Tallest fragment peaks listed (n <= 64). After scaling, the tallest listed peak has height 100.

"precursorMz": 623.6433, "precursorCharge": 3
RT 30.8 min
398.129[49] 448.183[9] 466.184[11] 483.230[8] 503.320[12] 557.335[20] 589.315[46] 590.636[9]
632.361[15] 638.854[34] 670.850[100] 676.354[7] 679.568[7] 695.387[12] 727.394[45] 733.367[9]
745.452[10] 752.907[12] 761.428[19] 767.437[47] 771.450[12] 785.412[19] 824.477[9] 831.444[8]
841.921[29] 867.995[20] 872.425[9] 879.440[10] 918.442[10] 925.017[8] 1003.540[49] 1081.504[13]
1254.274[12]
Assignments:
m/z 503.320: y5+
m/z 632.361: y6+ +E
m/z 745.452: y7+ +I
m/z 589.315: y10++ +REM[Oxidation]
m/z 670.850: y11++ +Y
m/z 727.394: y12++ +L
m/z 841.921: y14++ +ND
m/z 638.854: y11-CH4SO++
m/z 695.387: y12-CH4SO++
m/z 398.129: b4-H2O+
Sequence: EGNDLYREM[Oxidation]IESGVIK - 0.90
PTMs: oxidation on M9 | Precursor mass error: +5.1 ppm | Matched intensity: 51% | Order taken from the database: E1-G2, N3-D4, R7-M9, S12-K16

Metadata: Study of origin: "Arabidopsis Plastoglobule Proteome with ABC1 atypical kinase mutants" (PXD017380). organism=Arabidopsis thaliana. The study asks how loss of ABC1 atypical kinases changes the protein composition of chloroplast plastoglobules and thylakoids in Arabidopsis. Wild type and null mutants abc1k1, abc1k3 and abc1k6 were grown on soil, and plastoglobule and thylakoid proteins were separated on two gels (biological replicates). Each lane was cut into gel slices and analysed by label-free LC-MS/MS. Experimental condition: strain: Col-0; time: 2.5 weeks growth; medium: soil, 16 hour photoperiod. Protease: trypsin. Measured on Q Exactive.